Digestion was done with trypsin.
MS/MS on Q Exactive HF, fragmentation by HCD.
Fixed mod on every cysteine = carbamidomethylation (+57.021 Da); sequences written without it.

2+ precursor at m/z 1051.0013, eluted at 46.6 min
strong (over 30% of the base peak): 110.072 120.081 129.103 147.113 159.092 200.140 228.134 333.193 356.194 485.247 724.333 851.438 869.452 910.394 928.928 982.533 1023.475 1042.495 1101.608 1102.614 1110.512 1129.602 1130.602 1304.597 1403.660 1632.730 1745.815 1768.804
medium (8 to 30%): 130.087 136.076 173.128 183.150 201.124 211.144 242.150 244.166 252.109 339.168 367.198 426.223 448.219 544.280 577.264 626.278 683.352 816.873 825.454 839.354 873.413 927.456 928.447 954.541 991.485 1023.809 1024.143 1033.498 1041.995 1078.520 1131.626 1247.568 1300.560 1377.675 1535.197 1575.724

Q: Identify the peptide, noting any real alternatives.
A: NLQLGGDVGHSIADFEDWK, probability 99%

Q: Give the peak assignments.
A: y1 at 147.113 | y2 at 333.193 | y3 at 448.219 | y4 at 577.264 | y5 at 724.333 | y6 at 839.354 | y7 at 910.394 | y8 at 1023.475 | y9 at 1110.512 | y10 at 1247.568 | y11 at 1304.597 | y12 at 1403.660 | y14 at 1575.724 | y15 at 1632.730 | y15(2+) at 816.873 | y16 at 1745.815 | y16(2+) at 873.413 | b2 at 228.134 | b3 at 356.194 | b10 at 991.485 | b11 at 1078.520 | b14 at 1377.675 | b17 at 1768.804 | y1-H2O at 129.103 | y1-NH3 at 130.087 | y17-H2O(2+) at 928.447 | y17-NH3(2+) at 928.928 | b3-NH3 at 339.168 | a2 at 200.140 | precursor-H2O(2+) at 1041.995 | precursor-NH3(2+) at 1042.495 | int. SI-CO at 173.128 | int. SI at 201.124 | int. LQ at 242.150 | imm. H at 110.072 | imm. F at 120.081 | imm. W at 159.092

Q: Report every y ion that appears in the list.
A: y1, y2, y3, y4, y5, y6, y7, y8, y9, y10, y11, y12, y14, y15 and y16.

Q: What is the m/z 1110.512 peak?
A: The ion at m/z 1110.512 is y9, corresponding to the last 9 residues (SIADFEDWK), charge 1+.

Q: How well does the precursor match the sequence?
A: The calculated m/z comes out at 1051.0029, for an error of -1.5 ppm.